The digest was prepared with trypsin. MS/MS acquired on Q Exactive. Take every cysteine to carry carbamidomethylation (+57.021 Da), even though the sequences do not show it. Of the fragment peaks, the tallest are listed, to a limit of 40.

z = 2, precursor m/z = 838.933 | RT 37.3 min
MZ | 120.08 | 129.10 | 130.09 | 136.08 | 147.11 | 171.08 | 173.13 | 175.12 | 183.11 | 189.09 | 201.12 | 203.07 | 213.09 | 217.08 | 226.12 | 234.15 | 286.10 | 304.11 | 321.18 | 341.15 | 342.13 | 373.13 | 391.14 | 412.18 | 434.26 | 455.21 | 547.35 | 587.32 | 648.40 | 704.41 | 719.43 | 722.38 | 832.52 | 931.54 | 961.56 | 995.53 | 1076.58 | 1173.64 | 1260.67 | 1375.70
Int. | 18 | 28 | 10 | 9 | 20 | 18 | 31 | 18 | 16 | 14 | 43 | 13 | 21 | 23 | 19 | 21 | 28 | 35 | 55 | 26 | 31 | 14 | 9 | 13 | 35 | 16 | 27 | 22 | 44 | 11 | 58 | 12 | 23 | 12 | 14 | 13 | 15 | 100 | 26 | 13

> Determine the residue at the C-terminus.
That is lysine (K).

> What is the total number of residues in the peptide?
The peptide is 16 residues long.

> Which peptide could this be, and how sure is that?
ISTDSPDELATLLSSK, 99%

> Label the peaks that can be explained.
147.11 → y1
234.15 → y2
321.18 → y3
434.26 → y4
547.35 → y5
648.40 → y6
719.43 → y7
832.52 → y8
961.56 → y9
1076.58 → y10
1173.64 → y11
587.32 → y11^2
1260.67 → y12
1375.70 → y13
201.12 → b2
129.10 → y1-H2O
130.09 → y1-NH3
183.11 → b2-H2O
173.13 → a2
171.08 → internal ST-H2O
189.09 → internal ST
203.07 → internal DS
213.09 → internal PD
217.08 → internal TD
286.10 → internal STD-H2O
304.11 → internal STD
342.13 → internal PDE
391.14 → internal STDS
455.21 → internal PDEL

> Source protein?
Probable 26S proteasome regulatory subunit rpn-6.2 (LMXM_02_0370, E9AJK0), residues 265 to 280.

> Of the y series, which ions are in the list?
y1, y2, y3, y4, y5, y6, y7, y8, y9, y10, y11, y12 and y13.

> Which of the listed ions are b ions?
b2.